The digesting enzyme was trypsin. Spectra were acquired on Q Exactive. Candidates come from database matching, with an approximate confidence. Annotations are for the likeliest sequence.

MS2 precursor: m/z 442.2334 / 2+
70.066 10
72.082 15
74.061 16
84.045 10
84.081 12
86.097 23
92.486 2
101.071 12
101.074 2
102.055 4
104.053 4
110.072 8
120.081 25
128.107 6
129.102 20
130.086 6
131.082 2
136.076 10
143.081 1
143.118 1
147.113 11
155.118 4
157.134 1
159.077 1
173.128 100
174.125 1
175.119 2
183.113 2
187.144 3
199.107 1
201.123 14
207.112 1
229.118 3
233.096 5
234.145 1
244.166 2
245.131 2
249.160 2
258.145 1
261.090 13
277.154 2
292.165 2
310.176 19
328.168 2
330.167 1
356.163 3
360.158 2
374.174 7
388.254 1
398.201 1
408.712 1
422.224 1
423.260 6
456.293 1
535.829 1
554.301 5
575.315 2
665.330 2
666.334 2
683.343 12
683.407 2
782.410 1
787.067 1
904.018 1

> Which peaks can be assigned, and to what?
{"imm. V": 72.08, "a1": 74.06, "imm. E-H2O": 84.05, "imm. K-NH3": 84.08, "imm. L/I": 86.10, "imm. E": 102.06, "imm. M": 104.05, "y1-H2O": 129.10, "y1-NH3": 130.09, "imm. Y": 136.08, "y1": 147.11, "a2": 173.13, "b2-H2O": 183.11, "b2": 201.12, "VE internal": 229.12, "EM-CO internal": 233.10, "ML internal": 245.13, "LY-CO internal": 249.16, "EM internal": 261.09, "LY internal": 277.15, "y2-H2O": 292.17, "y2": 310.18, "b3": 330.17, "EML-H2O internal": 356.16, "VEM internal": 360.16, "EML internal": 374.17, "y3": 423.26, "y4": 554.30, "y5-H2O": 665.33, "y5": 683.34, "y6": 782.41}

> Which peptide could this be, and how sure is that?
TVEMLYK
Assignment confidence: 99%

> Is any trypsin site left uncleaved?
No, none.